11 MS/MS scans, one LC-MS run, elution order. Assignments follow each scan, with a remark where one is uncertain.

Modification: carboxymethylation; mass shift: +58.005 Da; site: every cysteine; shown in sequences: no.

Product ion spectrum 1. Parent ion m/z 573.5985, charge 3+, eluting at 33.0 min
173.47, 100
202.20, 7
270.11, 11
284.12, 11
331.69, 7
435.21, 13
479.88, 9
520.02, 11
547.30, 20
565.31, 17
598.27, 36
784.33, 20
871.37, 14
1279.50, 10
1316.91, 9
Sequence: LHQVSPADSGEYVCR (fairly confident)
Error: +0.4 ppm
Explained intensity: 43%
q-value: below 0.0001
Precursor neutral mass: 1717.774 Da
Marked peaks: b6++ at 331.69; y3 at 435.21; b5-H2O at 547.30; b5 at 565.31; y4 at 598.27; y6 at 784.33; y7 at 871.37

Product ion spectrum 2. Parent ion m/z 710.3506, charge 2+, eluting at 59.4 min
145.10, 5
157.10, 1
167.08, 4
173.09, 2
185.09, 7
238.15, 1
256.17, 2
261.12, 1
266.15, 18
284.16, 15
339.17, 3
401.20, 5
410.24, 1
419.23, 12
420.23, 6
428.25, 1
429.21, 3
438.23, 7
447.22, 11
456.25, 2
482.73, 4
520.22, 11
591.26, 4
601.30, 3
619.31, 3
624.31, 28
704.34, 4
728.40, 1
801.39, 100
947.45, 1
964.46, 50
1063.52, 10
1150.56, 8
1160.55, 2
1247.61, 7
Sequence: TAPSVYPLAPCSR (confident)
Error: +0.2 ppm
Explained intensity: 91%
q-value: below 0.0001
Precursor neutral mass: 1418.687 Da
Marked peaks: a2 at 145.10; PS-CO internal at 157.10; PS-H2O internal at 167.08; b2 at 173.09; PS internal at 185.09; YP internal at 261.12; PSV-H2O internal at 266.15; PSV internal at 284.16; b4-H2O at 339.17; y7++ at 401.20; a5 at 428.25; b5-H2O at 438.23; PSVY internal at 447.22; b5 at 456.25; y8++ at 482.73; y4 at 520.22; y5 at 591.26; b6-H2O at 601.30; b6 at 619.31; y11++ at 624.31; y6 at 704.34; y7 at 801.39; y8 at 964.46; y9 at 1063.52; y10 at 1150.56; y11 at 1247.61

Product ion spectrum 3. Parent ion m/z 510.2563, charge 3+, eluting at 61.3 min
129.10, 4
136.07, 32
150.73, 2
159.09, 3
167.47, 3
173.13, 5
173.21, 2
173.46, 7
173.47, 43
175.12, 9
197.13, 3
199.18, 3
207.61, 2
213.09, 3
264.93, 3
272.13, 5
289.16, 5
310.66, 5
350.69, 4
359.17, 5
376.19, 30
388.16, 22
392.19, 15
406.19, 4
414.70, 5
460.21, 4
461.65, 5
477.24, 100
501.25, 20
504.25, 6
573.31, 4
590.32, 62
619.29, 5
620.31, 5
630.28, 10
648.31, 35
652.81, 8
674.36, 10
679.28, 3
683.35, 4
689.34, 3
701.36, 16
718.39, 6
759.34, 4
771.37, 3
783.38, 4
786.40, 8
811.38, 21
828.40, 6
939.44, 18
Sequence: SYHIFYQITSNR (confident)
Error: +0.0 ppm
Explained intensity: 69%
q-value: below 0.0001
Precursor neutral mass: 1527.747 Da
Marked peaks: imm(Y) at 136.07; y1 at 175.12; y2-NH3 at 272.13; y2 at 289.16; y6-H2O++ at 350.69; y3-NH3 at 359.17; y3 at 376.19; b3 at 388.16; b6++ at 406.19; y4-NH3 at 460.21; y4 at 477.24; b4 at 501.25; parent-H2O+++ at 504.25; y5 at 590.32; b5 at 648.31; y6-NH3 at 701.36; y6 at 718.39; a6 at 783.38; b6 at 811.38; b7 at 939.44

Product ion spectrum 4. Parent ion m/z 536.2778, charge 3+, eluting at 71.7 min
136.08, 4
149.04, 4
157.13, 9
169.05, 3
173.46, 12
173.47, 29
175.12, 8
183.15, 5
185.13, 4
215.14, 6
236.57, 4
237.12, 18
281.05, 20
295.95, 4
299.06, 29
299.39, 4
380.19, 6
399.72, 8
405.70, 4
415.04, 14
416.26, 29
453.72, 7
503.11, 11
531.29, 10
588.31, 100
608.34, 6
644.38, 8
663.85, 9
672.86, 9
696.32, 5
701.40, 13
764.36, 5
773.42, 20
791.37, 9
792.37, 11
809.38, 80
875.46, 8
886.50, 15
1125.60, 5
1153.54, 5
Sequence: ELHLSDNPLGDAGLR (confident)
Error: +0.3 ppm
Explained intensity: 47%
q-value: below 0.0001
Precursor neutral mass: 1605.812 Da
Marked peaks: y1 at 175.12; a2 at 215.14; b3 at 380.19; y4 at 416.26; b8++ at 453.72; y5 at 531.29; y6 at 588.31; y7 at 701.40; b7-H2O at 791.37; b7 at 809.38

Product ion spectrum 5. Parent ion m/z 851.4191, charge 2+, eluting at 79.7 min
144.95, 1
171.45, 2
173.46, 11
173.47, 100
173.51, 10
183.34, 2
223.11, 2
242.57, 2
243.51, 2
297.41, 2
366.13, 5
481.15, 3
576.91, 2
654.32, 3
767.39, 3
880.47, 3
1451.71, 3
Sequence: SYDLQSQILYTADGK (fairly confident)
Error: -1.2 ppm
Explained intensity: 12%
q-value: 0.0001
Precursor neutral mass: 1700.824 Da
Marked peaks: a2 at 223.11; b3 at 366.13; y6 at 654.32; y7 at 767.39; y8 at 880.47; y13 at 1451.71

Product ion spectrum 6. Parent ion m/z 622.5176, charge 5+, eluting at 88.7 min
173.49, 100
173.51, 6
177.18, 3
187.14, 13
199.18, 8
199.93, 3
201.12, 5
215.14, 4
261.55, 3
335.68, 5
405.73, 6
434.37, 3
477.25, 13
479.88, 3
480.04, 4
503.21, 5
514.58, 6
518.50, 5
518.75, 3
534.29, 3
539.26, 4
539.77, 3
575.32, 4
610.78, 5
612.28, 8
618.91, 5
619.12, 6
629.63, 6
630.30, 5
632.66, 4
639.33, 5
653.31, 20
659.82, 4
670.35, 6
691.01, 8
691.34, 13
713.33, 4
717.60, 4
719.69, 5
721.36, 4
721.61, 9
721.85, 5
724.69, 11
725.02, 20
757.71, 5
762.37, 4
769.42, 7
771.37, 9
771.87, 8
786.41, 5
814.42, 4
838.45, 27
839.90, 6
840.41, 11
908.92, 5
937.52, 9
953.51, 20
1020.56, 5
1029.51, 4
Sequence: LLSHCLLVTLAAHHPDDFNPSVHASLDK (fairly confident)
Error: +0.6 ppm
Explained intensity: 44%
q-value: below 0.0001
Precursor neutral mass: 3107.552 Da
Marked peaks: a2 at 199.18; y6++ at 335.68; y9++ at 477.25; y14+++ at 514.58; b5 at 612.28; parent-H2O^5 at 618.91; y17+++ at 629.63; y18+++ at 653.31; y6 at 670.35; y19+++ at 691.01; y19+++ 13C at 691.34; y20+++ at 724.69; y20+++ 13C at 725.02; y21+++ at 757.71; y14-H2O++ at 762.37; y7 at 769.42; y14++ at 771.37; b7 at 838.45; y15++ at 839.90; b8 at 937.52; y9 at 953.51; b9-H2O at 1020.56

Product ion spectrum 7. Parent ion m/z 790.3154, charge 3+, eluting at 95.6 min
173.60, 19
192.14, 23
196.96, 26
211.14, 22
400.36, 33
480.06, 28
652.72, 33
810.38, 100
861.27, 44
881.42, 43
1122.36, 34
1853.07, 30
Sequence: CACSNHEPYFGYAGAFNCLK (tentative)
Precursor neutral mass: 2367.924 Da
Marked peaks: y7 at 810.38; y8 at 881.42

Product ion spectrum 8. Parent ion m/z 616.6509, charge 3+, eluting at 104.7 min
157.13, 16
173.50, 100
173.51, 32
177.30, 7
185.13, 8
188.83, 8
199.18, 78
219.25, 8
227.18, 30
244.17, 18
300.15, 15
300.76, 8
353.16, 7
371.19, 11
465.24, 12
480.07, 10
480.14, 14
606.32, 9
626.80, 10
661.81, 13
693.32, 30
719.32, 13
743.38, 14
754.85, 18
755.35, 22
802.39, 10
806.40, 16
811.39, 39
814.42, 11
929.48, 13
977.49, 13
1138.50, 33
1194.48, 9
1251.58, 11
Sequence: LILADALCYAHTFNPK (confident)
Error: +1.1 ppm
Explained intensity: 54%
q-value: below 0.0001
Precursor neutral mass: 1846.931 Da
Marked peaks: a2 at 199.18; b2 at 227.18; y2 at 244.17; LAD internal at 300.15; LADA internal at 371.19; y5 at 606.32; y11++ at 661.81; y12++ at 719.32; y6 at 743.38; y13++ at 754.85; y13++ 13C at 755.35; y14-H2O++ at 802.39; y14++ at 811.39; y7 at 814.42; y8 at 977.49; y9 at 1138.50; y10 at 1251.58

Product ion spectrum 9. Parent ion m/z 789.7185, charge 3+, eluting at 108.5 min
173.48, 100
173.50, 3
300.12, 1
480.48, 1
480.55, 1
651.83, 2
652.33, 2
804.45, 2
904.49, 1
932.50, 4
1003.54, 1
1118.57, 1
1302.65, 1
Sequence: EVTFNSLLCPSDAGASEQLSLK (fairly confident)
Error: +1.1 ppm
Explained intensity: 12%
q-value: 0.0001
Precursor neutral mass: 2366.134 Da
Marked peaks: y13++ at 651.83; y13++ 13C at 652.33; y7 at 804.45; b8 at 904.49; y9 at 932.50; y10 at 1003.54; y11 at 1118.57; y13 at 1302.65

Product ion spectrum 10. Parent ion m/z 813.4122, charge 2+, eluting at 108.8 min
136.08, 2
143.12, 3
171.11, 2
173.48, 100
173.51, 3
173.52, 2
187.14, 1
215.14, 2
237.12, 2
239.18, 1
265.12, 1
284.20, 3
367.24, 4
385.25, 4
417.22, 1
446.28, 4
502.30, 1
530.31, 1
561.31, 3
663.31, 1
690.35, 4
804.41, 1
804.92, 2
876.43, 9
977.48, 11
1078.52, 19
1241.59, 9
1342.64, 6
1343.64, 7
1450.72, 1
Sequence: GLLTYTTWEDALSR (confident)
Error: +0.1 ppm
Explained intensity: 46%
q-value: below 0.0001
Precursor neutral mass: 1624.810 Da
Marked peaks: imm(Y) at 136.08; a2 at 143.12; b2 at 171.11; LT-CO internal at 187.14; LT internal at 215.14; b3 at 284.20; b4-H2O at 367.24; b4 at 385.25; y4 at 446.28; b5-H2O at 530.31; y5 at 561.31; y11-NH3++ at 663.31; y6 at 690.35; parent-H2O++ at 804.41; parent-H2O++ 13C at 804.92; y7 at 876.43; y8 at 977.48; y9 at 1078.52; y10 at 1241.59; y11 at 1342.64; y11 13C at 1343.64

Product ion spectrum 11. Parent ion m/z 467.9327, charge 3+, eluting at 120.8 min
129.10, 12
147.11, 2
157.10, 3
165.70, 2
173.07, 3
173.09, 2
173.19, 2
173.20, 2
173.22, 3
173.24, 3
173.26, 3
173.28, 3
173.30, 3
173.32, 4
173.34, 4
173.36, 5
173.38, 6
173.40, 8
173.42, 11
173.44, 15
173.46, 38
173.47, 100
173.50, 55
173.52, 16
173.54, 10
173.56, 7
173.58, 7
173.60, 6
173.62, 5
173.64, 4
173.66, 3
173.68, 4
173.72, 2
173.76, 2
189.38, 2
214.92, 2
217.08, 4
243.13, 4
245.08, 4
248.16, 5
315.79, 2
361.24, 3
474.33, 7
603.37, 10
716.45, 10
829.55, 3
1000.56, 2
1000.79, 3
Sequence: GVDEATIIEILTK (fairly confident)
Error: +0.0 ppm
Explained intensity: 13%
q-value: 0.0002
Precursor neutral mass: 1400.776 Da
Marked peaks: a2 at 129.10; y1 at 147.11; b2 at 157.10; y2 at 248.16; y3 at 361.24; y4 at 474.33; y5 at 603.37; y6 at 716.45; y7 at 829.55

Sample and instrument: Organism of origin: Sus scrofa. Recorded for this sample: material: vocal fold; treatment: native (not decellularized). Proteins were subjected to digestion with trypsin. Instrument = Orbitrap Fusion.